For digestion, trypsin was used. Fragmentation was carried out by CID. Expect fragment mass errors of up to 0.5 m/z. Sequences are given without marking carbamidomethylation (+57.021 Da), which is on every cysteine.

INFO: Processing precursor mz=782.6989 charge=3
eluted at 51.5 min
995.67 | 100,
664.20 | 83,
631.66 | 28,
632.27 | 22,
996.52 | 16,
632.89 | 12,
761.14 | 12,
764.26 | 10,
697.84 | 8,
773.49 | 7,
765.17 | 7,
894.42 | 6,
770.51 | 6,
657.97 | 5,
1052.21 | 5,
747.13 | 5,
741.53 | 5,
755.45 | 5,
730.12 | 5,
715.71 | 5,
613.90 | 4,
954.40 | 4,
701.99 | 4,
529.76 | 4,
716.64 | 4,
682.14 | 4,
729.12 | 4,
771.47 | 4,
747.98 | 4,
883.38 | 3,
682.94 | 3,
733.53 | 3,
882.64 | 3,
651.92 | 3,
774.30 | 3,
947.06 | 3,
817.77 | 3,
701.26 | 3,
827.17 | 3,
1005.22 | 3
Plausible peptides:
  ENIPEEDSSTGLGTGLVHGDYR (strong, 90%)
Modified residues: none | Calculated mass: 2345.0771 Da | Precursor error: -1.0 ppm | Share of listed intensity explained: 53% | Backbone bonds with an ion: 4 of 21 | Residues whose order the peaks leave open: E1-N2, E6-R22
Assignments:
995.67 | 100 <y(19)(2+)>,
664.20 | 83 <y(19)(3+)>,
631.66 | 28 <y(18)(3+)>,
632.27 | 22 <?>,
996.52 | 16 <?>,
632.89 | 12 <?>,
761.14 | 12 <?>,
764.26 | 10 <?>,
697.84 | 8 <?>,
773.49 | 7 <?>,
765.17 | 7 <?>,
894.42 | 6 <?>,
770.51 | 6 <?>,
657.97 | 5 <?>,
1052.21 | 5 <y(20)(2+)>,
747.13 | 5 <?>,
741.53 | 5 <?>,
755.45 | 5 <?>,
730.12 | 5 <?>,
715.71 | 5 <?>,
613.90 | 4 <?>,
954.40 | 4 <?>,
701.99 | 4 <?>,
529.76 | 4 <?>,
716.64 | 4 <?>,
682.14 | 4 <?>,
729.12 | 4 <?>,
771.47 | 4 <?>,
747.98 | 4 <?>,
883.38 | 3 <?>,
682.94 | 3 <?>,
733.53 | 3 <?>,
882.64 | 3 <y(17)(2+)>,
651.92 | 3 <?>,
774.30 | 3 <?>,
947.06 | 3 <y(18)(2+)>,
817.77 | 3 <?>,
701.26 | 3 <?>,
827.17 | 3 <?>,
1005.22 | 3 <?>